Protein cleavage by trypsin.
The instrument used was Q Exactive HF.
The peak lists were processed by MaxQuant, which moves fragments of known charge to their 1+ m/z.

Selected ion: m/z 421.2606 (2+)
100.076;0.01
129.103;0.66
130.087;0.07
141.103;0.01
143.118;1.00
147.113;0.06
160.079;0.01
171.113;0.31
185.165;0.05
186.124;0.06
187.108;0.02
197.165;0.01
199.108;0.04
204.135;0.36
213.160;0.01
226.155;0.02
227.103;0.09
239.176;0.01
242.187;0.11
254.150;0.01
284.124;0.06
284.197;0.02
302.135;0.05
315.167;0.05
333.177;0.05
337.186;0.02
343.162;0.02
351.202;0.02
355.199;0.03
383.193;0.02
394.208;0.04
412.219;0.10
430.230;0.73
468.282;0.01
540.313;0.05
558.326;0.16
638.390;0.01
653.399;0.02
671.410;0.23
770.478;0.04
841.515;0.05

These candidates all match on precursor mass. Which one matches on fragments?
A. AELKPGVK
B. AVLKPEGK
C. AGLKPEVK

The peptide is AVLKPEGK (B). Tally of matched b and y ions: 2 for A, 10 for B and 2 for C.

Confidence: firm
Marked peaks: 147.113 y1 | 204.135 y2 | 333.177 y3 | 430.230 y4 | 558.326 y5 | 671.410 y6 | 770.478 y7 | 171.113 b2 | 284.197 b3 | 638.390 b6 | 129.103 y1-H2O | 130.087 y1-NH3 | 186.124 y2-H2O | 187.108 y2-NH3 | 315.167 y3-H2O | 412.219 y4-H2O | 540.313 y5-H2O | 653.399 y6-H2O | 143.118 a2 | 841.515 parent | 185.165 int VL-CO | 199.108 int PE-CO | 213.160 int VL | 226.155 int KP | 227.103 int PE | 242.187 int LK | 284.124 int PEG | 337.186 int KPE-H2O | 355.199 int KPE | 468.282 int LKPE